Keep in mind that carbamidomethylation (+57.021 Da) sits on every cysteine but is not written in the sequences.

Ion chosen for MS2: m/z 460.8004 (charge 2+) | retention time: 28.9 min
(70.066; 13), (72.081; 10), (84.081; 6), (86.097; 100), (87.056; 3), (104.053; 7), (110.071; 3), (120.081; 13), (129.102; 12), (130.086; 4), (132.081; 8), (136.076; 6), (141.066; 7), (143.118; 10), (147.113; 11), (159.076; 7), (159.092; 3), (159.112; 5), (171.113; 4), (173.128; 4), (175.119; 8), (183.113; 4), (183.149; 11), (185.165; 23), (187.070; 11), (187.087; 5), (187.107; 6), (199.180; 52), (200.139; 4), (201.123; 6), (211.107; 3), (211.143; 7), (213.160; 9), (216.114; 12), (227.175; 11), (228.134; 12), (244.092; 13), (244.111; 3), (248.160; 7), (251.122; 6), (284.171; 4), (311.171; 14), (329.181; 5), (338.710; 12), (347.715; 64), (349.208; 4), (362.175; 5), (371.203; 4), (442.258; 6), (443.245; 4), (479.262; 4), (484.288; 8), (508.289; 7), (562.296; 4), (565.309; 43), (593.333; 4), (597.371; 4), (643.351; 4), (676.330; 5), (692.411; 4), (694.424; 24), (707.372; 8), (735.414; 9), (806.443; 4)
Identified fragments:
- 70.066: imm(P)
- 84.081: imm(K-NH3)
- 86.097: imm(L/I)
- 110.071: imm(H)
- 129.102: y1-H2O
- 130.086: y1-NH3
- 147.113: y1
- 173.128: internal-LS-CO
- 183.113: internal-LS-H2O
- 183.149: internal-IP-CO
- 199.180: a2
- 201.123: internal-LS
- 211.143: internal-IP
- 227.175: b2
- 284.171: y2
- 338.710: y6-H2O^2
- 347.715: y6^2
- 371.203: y3
- 484.288: y4
- 597.371: y5
- 694.424: y6
Peptide: LIPLLSHK (confident)
Mods: none
Elemental formula: C44H77N11O10
Monoisotopic mass: 919.5855 Da
Share of listed intensity explained: 52%
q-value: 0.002
Protein match: Importin subunit alpha (PSYICH_LOCUS13684, A0A9P0GFE4)
Residues: 286-293
Likely interfering peptide: ADGLGGLYR (2+, m/z 461.25): y1 175.119, b2 187.070, b3 244.092, y4 508.289, y5 565.309, y7 735.414

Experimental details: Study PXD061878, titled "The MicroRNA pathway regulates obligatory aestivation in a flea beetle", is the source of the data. The analysed material came from Psylliodes chrysocephalus. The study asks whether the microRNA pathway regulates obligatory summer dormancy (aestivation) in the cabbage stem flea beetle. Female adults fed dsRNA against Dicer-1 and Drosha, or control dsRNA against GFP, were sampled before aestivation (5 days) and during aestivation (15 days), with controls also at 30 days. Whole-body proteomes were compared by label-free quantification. Conditions of this sample: material: whole body, adult females (pool of 4). The proteins were cleaved with trypsin. Peptides were fragmented with HCD and the spectra were recorded on Q Exactive.